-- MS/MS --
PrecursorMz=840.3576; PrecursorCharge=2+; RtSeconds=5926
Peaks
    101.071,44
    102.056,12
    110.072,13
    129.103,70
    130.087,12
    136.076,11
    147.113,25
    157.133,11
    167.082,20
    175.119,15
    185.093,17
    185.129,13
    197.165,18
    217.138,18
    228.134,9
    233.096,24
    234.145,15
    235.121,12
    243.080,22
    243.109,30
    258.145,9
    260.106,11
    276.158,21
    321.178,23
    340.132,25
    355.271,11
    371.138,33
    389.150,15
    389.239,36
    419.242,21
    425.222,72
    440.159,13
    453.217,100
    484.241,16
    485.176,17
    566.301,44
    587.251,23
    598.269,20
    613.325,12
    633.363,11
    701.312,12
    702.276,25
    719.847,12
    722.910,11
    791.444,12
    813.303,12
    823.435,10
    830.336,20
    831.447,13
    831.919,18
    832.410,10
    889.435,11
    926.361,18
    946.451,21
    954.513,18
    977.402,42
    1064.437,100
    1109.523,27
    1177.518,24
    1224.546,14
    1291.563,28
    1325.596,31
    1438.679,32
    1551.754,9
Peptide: EMQNLSFQDCYSSK
Match probability: 99%
PTMs: none
Calculated monoisotopic mass: 1678.6967 Da
Error: +2.3 ppm
Explained intensity: 43%
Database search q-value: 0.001
Organism: Homo sapiens
Peaks accounted for: y1 = 147.113, y2 = 234.145, y3 = 321.178, y4 = 484.241, y5 = 587.251, y6 = 702.276, y7 = 830.336, y8 = 977.402, y9 = 1064.437, y10 = 1177.518, y11 = 1291.563, b3 = 389.150, y1-H2O = 129.103, y1-NH3 = 130.087, y7-NH3 = 813.303, y12-H2O(2+) = 701.312, b2-H2O = 243.080, b3-H2O = 371.138, b5-H2O = 598.269, a1 = 102.056, a2 = 233.096, imm Q = 101.071, imm Y = 136.076

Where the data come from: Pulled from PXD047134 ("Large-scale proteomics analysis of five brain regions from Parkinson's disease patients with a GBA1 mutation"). The sample derives from Homo sapiens. The sample: material: brain tissue; clinical group: idiopathic Parkinson's disease. Proteins were proteolysed with trypsin. Spectra from Q Exactive HF, fragmentation method HCD.